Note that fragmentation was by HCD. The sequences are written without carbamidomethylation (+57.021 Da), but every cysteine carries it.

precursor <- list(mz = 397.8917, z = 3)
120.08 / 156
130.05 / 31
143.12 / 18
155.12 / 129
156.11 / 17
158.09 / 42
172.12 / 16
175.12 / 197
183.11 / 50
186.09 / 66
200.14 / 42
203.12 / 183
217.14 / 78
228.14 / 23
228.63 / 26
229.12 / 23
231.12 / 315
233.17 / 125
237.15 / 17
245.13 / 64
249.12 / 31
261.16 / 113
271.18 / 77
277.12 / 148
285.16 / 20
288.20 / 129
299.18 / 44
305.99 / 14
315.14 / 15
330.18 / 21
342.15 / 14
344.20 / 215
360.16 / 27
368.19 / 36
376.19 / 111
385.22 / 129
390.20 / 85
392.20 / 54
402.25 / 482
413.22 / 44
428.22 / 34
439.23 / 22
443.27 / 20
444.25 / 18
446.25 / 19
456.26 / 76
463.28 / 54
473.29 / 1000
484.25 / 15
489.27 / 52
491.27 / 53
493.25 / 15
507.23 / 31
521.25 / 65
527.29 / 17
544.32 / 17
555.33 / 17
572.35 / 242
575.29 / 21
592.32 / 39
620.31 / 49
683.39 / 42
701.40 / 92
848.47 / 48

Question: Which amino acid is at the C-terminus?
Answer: R (arginine).

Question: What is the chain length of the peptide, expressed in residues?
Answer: Length: 10 residues.

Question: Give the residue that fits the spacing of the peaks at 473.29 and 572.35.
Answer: The step is 99.06; valine (V) has residue mass 99.07 and matches it.

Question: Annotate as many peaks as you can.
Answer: 473.29 -> y4; 402.25 -> y3; 231.12 -> b2; 572.35 -> y5; 344.20 -> b3; 175.12 -> y1; 203.12 -> a2; 120.08 -> immonium F; 277.12 -> int FE; 385.22 -> y3-NH3; 288.20 -> y2; 233.17 -> int LF-CO; 261.16 -> int LF; 376.19 -> int FEV; 701.40 -> y6; 390.20 -> int LFE; 217.14 -> int ML-CO; 271.18 -> y2-NH3; 456.26 -> y4-NH3; 186.09 -> int AN; 521.25 -> int MLFE; 245.13 -> int ML; 463.28 -> a4; 392.20 -> int MLF; 491.27 -> b4; 489.27 -> int LFEV; 620.31 -> b5; 848.47 -> y7; 200.14 -> int NL-CO; 158.09 -> y1-NH3; 683.39 -> y6-H2O; 592.32 -> a5; 249.12 -> int FE-CO; 228.63 -> y4-NH3²⁺; 228.14 -> int NL; 229.12 -> int EV; 285.16 -> int VAN; 237.15 -> y4²⁺; 555.33 -> y5-NH3

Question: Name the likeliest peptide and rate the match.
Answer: VMLFEVANLR - high, 99%

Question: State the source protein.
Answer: Synaptic vesicle membrane protein VAT-1 homolog-like (VAT1L, Q9HCJ6), residues 170 to 179.